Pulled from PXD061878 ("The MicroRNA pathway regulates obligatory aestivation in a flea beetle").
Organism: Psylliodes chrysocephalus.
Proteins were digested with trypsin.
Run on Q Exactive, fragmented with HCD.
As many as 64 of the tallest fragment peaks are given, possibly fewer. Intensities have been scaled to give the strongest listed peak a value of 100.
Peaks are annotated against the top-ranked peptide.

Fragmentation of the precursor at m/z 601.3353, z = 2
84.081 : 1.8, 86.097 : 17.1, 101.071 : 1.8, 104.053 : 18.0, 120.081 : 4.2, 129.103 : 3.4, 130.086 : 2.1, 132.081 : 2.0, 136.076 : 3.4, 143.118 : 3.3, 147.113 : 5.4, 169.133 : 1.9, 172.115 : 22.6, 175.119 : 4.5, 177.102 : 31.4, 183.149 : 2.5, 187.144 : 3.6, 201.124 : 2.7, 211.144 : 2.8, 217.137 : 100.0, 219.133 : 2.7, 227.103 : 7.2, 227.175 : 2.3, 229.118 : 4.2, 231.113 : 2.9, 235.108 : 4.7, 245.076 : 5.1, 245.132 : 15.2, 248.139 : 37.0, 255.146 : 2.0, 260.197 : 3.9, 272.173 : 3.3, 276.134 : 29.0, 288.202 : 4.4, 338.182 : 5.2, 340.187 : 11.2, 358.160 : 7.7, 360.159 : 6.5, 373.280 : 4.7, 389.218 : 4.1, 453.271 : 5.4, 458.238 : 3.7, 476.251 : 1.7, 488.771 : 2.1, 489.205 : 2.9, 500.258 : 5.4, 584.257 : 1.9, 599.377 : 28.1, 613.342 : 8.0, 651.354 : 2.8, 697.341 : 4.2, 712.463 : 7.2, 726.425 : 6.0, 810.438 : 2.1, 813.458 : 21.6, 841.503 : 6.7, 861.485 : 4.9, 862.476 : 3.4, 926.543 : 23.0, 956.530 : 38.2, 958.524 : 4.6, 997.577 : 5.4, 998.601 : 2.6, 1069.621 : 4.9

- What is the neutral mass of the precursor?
  Mass (neutral) 1200.656 Da, computed as (m/z − 1.00728) × 2.

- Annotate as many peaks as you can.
  175.119 -> y1+ +R, 272.173 -> y2+ +P, 500.258 -> y4+ +NN, 613.342 -> y5+ +L, 726.425 -> y6+ +L, 813.458 -> y7+ +S, 926.543 -> y8+ +L, 997.577 -> y9+ +A, 276.134 -> b2+ +[Carbamidomethyl]-FA, 389.218 -> b3+ +L, 476.251 -> b4+ +S, 255.146 -> y2-NH3+, 458.238 -> b4-H2O+, 177.102 -> a1+, 248.139 -> a2+, 86.097 -> immonium L/I, 120.081 -> immonium F

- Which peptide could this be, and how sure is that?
  1. [Carbamidomethyl]-FALSLLNNPR 85%

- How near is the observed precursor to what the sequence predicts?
  Calculated m/z 601.3380 implies an error of -4.5 ppm.